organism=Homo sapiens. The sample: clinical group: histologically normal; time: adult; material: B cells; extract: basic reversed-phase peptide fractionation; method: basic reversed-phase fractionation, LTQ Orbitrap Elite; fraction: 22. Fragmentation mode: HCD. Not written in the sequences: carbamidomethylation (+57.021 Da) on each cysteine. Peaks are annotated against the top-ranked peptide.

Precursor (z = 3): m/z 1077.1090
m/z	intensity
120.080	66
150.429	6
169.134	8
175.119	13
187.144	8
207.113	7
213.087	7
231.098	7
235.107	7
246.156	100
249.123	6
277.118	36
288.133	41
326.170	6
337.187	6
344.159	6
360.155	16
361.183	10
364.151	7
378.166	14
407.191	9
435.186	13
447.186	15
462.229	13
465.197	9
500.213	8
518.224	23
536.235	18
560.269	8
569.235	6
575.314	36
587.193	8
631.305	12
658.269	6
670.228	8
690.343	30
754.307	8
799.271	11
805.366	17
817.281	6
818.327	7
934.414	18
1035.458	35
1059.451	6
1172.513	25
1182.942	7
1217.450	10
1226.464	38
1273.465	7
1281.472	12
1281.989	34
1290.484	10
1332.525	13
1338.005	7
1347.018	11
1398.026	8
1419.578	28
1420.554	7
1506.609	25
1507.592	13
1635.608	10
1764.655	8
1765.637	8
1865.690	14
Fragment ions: {"175.119": "y1", "246.156": "y2", "361.183": "y3", "462.229": "y4", "575.314": "y5", "690.343": "y6", "805.366": "y7", "934.414": "y8", "1035.458": "y9", "518.224": "y9++", "1172.513": "y10", "1419.578": "y12", "1506.609": "y13", "818.327": "y14++", "344.159": "y3-NH3", "658.269": "y11-NH3++", "213.087": "ET-H2O internal", "231.098": "ET internal", "120.080": "F immonium"}
Best hit: [+43.0058]-FETLQCEGPVCTEESSCHTEDDLTDAR
Match probability: 99%
Modifications: carbamylation on the N-terminus
Elemental formula: C128H197N37O55S3
Calculated monoisotopic mass: 3228.2918 Da
Precursor mass error: +4.1 ppm
Protein: Fc receptor-like A (FCRLA, Q7L513)
Protein positions: 30-56
Order not shown by the fragments: F1-E13, S16-C17